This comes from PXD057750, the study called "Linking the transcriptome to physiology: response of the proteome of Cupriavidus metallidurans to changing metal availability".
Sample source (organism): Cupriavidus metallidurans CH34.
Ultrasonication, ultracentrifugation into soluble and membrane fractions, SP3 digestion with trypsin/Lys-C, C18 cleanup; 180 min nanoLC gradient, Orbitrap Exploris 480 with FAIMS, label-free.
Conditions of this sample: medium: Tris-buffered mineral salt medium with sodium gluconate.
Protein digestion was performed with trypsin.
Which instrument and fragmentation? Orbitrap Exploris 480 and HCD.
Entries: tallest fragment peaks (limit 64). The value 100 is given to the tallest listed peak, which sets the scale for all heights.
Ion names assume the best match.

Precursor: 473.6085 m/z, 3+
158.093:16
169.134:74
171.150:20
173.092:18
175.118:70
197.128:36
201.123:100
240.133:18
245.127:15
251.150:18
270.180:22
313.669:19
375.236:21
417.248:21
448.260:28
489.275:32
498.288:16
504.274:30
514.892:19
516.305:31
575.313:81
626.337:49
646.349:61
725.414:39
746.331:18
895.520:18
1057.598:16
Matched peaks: 158.093 -> y1-NH3+ | 169.134 -> int(PV-CO) | 175.118 -> y1+ | 197.128 -> int(PV) | 201.123 -> a2+ | 245.127 -> y2-NH3+ | 251.150 -> int(HL) | 270.180 -> int(VVA) | 313.669 -> y6++ | 448.260 -> y9++ | 489.275 -> y5+ | 626.337 -> y6+ | 725.414 -> y7+ | 895.520 -> y9+
Sequence: DLPVVAVVHLGGSR
Conf.: strong, 90%
Elemental formula: C63H107N19O18; Calculated monoisotopic mass: 1417.8041 Da; Protein's organism: Cupriavidus metallidurans; Observed mass: 1417.804 Da; Order not shown by the fragments: D1-V5, A6-V7, L10-S13